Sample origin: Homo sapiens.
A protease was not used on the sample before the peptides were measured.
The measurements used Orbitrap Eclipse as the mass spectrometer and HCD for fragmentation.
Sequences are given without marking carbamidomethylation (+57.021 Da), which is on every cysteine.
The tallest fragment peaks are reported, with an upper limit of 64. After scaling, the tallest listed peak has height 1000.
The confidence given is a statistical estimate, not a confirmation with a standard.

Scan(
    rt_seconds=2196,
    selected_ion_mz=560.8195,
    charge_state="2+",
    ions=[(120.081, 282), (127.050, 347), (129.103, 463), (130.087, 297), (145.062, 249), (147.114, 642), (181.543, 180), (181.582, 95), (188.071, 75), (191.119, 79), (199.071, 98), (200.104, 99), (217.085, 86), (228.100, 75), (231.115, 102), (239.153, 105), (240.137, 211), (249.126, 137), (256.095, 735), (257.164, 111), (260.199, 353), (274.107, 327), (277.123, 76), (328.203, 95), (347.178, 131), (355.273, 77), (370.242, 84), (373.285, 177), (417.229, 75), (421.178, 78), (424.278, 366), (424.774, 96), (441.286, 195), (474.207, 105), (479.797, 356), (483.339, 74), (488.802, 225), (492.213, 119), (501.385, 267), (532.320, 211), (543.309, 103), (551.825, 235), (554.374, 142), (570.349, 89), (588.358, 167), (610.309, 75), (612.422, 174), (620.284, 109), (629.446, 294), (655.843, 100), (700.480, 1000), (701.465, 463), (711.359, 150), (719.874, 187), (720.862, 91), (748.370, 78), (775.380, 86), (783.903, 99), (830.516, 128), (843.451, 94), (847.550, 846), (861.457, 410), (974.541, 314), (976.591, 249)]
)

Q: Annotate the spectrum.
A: y1 = 147.11, y2 = 260.20, y3 = 373.29, y4 = 501.39, y5 = 629.45, y6 = 700.48, y7 = 847.55, y7++ = 424.28, y8 = 976.59, y8++ = 488.80, y9++ = 532.32, b2 = 145.06, b3 = 274.11, b4 = 421.18, b5 = 492.21, b6 = 620.28, b7 = 748.37, b8 = 861.46, b9 = 974.54, y1-H2O = 129.10, y1-NH3 = 130.09, y3-H2O = 355.27, y5-NH3 = 612.42, y7-NH3 = 830.52, y8-H2O++ = 479.80, b2-H2O = 127.05, b3-H2O = 256.10, b5-H2O = 474.21, b8-H2O = 843.45, precursor-H2O++ = 551.83, internal AQ = 200.10, internal SE = 217.09, internal EF-CO = 249.13, internal QK = 257.16, internal EF = 277.12, internal AQK = 328.20, internal FAQ = 347.18, internal AQKL = 441.29, imm(F) = 120.08

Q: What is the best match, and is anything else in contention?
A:
1. GSEFAQKLLK: 99%